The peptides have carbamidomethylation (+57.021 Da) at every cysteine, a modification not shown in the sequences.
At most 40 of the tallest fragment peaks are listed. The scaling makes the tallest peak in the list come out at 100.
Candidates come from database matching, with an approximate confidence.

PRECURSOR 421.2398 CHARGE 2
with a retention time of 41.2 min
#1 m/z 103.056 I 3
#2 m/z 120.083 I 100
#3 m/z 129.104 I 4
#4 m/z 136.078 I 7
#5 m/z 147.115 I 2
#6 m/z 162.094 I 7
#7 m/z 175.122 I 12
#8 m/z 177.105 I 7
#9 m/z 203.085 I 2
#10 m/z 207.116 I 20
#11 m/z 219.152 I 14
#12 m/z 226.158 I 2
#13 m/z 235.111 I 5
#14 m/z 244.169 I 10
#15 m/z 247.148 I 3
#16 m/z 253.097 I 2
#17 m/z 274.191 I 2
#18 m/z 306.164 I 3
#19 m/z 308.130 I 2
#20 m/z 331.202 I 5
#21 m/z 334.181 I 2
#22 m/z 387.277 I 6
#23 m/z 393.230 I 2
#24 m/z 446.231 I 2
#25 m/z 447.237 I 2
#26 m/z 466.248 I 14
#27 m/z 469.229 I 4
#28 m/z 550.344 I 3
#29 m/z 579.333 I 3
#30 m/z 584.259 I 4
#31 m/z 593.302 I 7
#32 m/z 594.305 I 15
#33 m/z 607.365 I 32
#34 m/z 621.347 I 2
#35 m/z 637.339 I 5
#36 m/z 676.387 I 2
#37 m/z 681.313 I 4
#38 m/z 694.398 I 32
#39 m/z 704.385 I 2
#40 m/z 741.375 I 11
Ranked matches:
- FSGYLVR (confidence 99%)
Modifications: none; Formula: C40H60N10O10; Monoisotopic mass: 840.4494 Da; Mass error: +18.6 ppm; Share of listed intensity explained: 61%; Bonds covered: 6 of 6; Source protein: tRNA uridine(34) hydroxylase (ybfQ, A0A1D2JTH6); Taxon: Brochothrix thermosphacta
Peak labels: 120.083 F immonium; 136.078 Y immonium; 175.122 y1; 207.116 a2; 235.111 b2; 274.191 y2; 308.130 internal SGY; 334.181 internal GYL; 387.277 y3; 550.344 y4; 607.365 y5; 676.387 y6-H2O; 694.398 y6

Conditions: Recorded for this sample: material: bacterial cells; medium: meat simulation medium; time: exponential growth phase. Digestion: trypsin. Fragment spectra were generated by HCD and measured on Q Exactive HF-X.